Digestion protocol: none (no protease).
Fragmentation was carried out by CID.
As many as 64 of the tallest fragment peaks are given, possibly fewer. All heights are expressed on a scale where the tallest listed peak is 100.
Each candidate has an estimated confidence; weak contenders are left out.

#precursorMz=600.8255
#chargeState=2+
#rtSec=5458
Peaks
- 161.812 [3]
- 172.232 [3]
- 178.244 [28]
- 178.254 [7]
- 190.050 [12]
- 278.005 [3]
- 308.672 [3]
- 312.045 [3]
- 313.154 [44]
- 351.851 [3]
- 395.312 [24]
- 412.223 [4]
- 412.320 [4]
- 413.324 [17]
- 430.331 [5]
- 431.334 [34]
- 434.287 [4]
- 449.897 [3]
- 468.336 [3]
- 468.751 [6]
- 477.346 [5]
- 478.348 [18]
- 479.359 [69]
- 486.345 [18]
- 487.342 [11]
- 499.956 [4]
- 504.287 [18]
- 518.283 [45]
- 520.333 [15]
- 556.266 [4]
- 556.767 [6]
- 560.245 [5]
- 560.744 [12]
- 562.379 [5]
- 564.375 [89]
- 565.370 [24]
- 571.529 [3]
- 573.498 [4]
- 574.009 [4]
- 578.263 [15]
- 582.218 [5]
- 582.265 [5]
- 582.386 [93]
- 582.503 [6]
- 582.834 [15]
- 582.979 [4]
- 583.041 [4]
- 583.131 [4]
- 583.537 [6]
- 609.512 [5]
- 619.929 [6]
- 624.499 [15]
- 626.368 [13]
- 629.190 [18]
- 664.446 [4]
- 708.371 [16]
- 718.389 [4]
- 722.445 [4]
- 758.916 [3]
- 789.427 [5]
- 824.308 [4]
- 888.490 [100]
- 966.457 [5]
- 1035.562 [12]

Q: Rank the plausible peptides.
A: VTFRDVAVFF, probability 98%

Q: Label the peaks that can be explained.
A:
b8 888.490
b9 2+ 518.283
y2 313.154
b4 504.287
b9 1035.562
b7 789.427
b6 718.389
y3 412.223

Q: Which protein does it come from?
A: Zinc finger protein 354C (ZNF354C, Q86Y25), residues 12 to 21; it is shared, with other genes numbering 1.

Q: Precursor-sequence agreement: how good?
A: Theoretical m/z 600.8242; mass error +2.1 ppm.